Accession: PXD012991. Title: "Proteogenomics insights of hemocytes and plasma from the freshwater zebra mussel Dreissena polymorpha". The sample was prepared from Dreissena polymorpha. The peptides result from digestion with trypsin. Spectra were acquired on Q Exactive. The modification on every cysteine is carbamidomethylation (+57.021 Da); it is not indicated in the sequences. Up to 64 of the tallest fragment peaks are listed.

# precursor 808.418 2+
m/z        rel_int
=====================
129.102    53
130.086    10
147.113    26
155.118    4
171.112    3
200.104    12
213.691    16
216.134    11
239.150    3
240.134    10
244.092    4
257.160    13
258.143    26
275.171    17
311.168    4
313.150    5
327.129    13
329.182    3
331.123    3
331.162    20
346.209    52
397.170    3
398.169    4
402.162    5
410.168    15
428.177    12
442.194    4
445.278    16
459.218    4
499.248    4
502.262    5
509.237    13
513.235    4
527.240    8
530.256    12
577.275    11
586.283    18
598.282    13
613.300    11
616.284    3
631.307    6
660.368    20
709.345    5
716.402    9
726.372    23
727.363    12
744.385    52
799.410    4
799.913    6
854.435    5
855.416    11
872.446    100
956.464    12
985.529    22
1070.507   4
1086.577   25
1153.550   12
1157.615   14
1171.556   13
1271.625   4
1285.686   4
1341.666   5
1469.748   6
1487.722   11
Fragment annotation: 147.113 y1, 275.171 y2, 346.209 y3, 445.278 y4, 660.368 y6, 872.446 y8, 985.529 y9, 1086.577 y10, 1157.615 y11, 1285.686 y12, 1487.722 y14, 216.134 b2, 331.162 b3, 459.218 b4, 530.256 b5, 631.307 b6, 744.385 b7, 956.464 b9, 1070.507 b10, 1171.556 b11, 586.283 b11^2, 1341.666 b13, 129.102 y1-18, 130.086 y1-17, 257.160 y2-18, 258.143 y2-17, 329.182 y3-17, 854.435 y8-18, 855.416 y8-17, 313.150 b3-18, 442.194 b4-17, 513.235 b5-17, 613.300 b6-18, 726.372 b7-18, 727.363 b7-17, 527.240 b10-17^2, 1153.550 b11-18, 577.275 b11-18^2, 502.262 a5, 799.410 parent-18^2, 799.913 parent-17^2, 171.112 int(VA), 200.104 int(QA), 244.092 int(DQ), 327.129 int(PDN), 331.123 int(SDQ), 402.162 int(SDQA), 428.177 int(PDNT), 598.282 int(PDNTVA)
Assignment: KSDQATLPDNTVAQK, firm
Modifications: none
Calculated monoisotopic mass: 1614.8213 Da
Explained intensity: 88%
Backbone bonds with an ion: 13 of 14
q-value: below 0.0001
Protein match: Myosin motor domain-containing protein (DPMN_026642, A0A9D4RDQ0)
Precursor neutral mass: 1614.821 Da